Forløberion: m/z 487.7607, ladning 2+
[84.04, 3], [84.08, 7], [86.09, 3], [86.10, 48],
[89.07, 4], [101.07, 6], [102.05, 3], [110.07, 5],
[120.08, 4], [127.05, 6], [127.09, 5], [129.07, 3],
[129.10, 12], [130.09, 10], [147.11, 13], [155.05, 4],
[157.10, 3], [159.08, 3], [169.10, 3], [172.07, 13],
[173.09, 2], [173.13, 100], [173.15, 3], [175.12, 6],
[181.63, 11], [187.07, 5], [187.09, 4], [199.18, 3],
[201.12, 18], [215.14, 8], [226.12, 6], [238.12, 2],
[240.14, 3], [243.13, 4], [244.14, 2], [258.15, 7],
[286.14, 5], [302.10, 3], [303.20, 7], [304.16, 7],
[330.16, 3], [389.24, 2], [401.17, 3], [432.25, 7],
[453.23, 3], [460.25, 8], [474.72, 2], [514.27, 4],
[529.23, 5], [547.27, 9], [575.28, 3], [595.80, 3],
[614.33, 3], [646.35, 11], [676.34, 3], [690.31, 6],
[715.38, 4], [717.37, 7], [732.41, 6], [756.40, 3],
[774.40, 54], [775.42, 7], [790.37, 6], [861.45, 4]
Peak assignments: {"y1 +K": 147.11, "y3 +GV": 303.20, "y4 +E": 432.25, "y5 +D": 547.27, "y6 +V": 646.35, "y7 +A": 717.37, "y8 +G": 774.40, "b2 +SL": 201.12, "b3 +G": 258.15, "y1-H2O": 129.10, "y1-NH3": 130.09, "y8-H2O": 756.40, "b3-H2O": 240.14, "a2": 173.13, "int GA-CO": 101.07, "int GA": 129.07, "int GV": 157.10, "int EG-CO": 159.08, "int EG": 187.07, "int AVD": 286.14, "int DEG": 302.10, "imm E-H2O": 84.04, "imm K-NH3": 84.08, "imm L/I": 86.10, "imm E": 102.05}
Proposed peptide: SLGAVDEGVK
Estimated probability: 99%
Modified residues: none
Formula: C41H71N11O16
Monoisotopic mass: 973.5080 Da
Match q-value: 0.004
Residues the ladder does not order: S1-L2, G8-V9

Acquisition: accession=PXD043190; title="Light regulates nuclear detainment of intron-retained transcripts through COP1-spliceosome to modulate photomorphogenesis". Organism: Arabidopsis thaliana. Experimental condition: genotype: DCS1 overexpression (YFP tag); treatment: immunoprecipitation bait DCS1 (YFP tag). Enzyme: trypsin. Instrument: Orbitrap Fusion (fragmentation by HCD).